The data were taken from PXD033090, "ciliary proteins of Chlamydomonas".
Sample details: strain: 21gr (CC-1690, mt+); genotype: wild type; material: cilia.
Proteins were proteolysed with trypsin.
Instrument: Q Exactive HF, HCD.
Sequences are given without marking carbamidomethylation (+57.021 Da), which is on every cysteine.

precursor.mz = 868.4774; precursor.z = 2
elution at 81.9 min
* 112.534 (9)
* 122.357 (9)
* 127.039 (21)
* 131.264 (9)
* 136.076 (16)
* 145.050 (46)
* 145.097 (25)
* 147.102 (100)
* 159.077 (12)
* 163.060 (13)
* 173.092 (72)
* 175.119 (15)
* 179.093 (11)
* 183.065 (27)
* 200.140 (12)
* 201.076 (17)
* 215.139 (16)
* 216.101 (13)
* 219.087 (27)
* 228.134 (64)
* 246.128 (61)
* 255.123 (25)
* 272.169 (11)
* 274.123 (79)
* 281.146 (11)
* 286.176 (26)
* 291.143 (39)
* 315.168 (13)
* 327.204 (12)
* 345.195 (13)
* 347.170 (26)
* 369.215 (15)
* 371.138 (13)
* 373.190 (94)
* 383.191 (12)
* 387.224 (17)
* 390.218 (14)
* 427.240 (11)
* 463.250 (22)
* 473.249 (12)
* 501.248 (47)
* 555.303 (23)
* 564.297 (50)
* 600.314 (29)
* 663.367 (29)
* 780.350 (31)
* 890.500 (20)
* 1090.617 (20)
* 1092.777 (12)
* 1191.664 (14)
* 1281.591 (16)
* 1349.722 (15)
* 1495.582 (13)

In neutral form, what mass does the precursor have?
First m/z − 1.00728, then × 2: 1734.940 Da.

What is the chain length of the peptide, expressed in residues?
It contains 17 residues.

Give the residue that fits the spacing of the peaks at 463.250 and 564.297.
Spacing 101.047 -> threonine (T), residue mass 101.048.

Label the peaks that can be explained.
b2 = 173.092; y5 = 564.297; y6 = 663.367; b3 = 286.176; a2 = 145.097; y4 = 463.250; y8 = 890.500; y10 = 1090.617; b4 = 387.224; b4-18 = 369.215; y13 = 1349.722; y11 = 1191.664; int TVN = 315.168; int VNI = 327.204

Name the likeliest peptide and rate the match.
1. TAITGTTTVNIVTSQTK	99%

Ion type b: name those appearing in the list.
b2, b3 and b4.